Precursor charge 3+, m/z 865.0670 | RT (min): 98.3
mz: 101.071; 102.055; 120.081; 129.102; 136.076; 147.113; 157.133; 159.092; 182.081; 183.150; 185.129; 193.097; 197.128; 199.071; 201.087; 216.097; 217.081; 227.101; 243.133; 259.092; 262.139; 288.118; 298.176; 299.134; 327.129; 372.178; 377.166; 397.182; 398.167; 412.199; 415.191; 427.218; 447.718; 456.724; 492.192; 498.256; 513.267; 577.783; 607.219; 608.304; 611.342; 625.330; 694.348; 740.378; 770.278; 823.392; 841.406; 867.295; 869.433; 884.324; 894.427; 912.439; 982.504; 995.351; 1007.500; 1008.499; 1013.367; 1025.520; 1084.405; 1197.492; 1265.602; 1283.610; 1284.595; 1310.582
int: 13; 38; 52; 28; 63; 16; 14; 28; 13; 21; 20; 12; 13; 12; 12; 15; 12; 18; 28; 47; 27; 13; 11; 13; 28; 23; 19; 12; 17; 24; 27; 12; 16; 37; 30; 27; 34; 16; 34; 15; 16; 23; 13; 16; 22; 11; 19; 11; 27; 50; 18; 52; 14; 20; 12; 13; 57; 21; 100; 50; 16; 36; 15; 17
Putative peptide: QSGAAPISEAIEEIIAENYDDDDK
Confidence: almost certain
Elemental formula: C109H169N27O46 | Error: +3.0 ppm | Cleavages seen: 17 of 23 | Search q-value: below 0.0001 | Protein match: LD40504p (PQBP1, Q9VBY6) | Position in protein: 20-43 | Protein's organism: Drosophila melanogaster | Precursor neutral mass: 2592.179 Da | Order not fixed by the main ion series: Q1-S2, G3-A5, P6-I7, S8-E9
Assigned peaks:
y1: 147.113
y2: 262.139
y3: 377.166
y4: 492.192
y5: 607.219
y6: 770.278
y7: 884.324
y8: 1013.367
y9: 1084.405
y10: 1197.492
y11: 1310.582
b2: 216.097
b5: 415.191
b7: 625.330
b9: 841.406
b10: 912.439
b11: 1025.520
b13: 1283.610
y1-H2O: 129.102
y7-NH3: 867.295
y8-H2O: 995.351
b2-NH3: 199.071
b4-NH3: 327.129
b5-H2O: 397.182
b5-NH3: 398.167
b7-NH3: 608.304
b8-H2O: 694.348
b9-H2O: 823.392
b10-H2O: 894.427
b11-NH3: 1008.499
b13-H2O: 1265.602
a1: 101.071
int. AI-CO: 157.133
int. AI: 185.129
int. EA: 201.087
int. SE: 217.081
int. IE: 243.133
int. EE: 259.092
int. SEA: 288.118
int. PIS: 298.176
int. IEE: 372.178
int. PISE: 427.218
int. PISEA: 498.256
int. PISEAI: 611.342
Imm-E: 102.055
Imm-Y: 136.076

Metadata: Source organism: Drosophila melanogaster. Protein cleavage by trypsin. Fragment spectra were generated by HCD and measured on Q Exactive.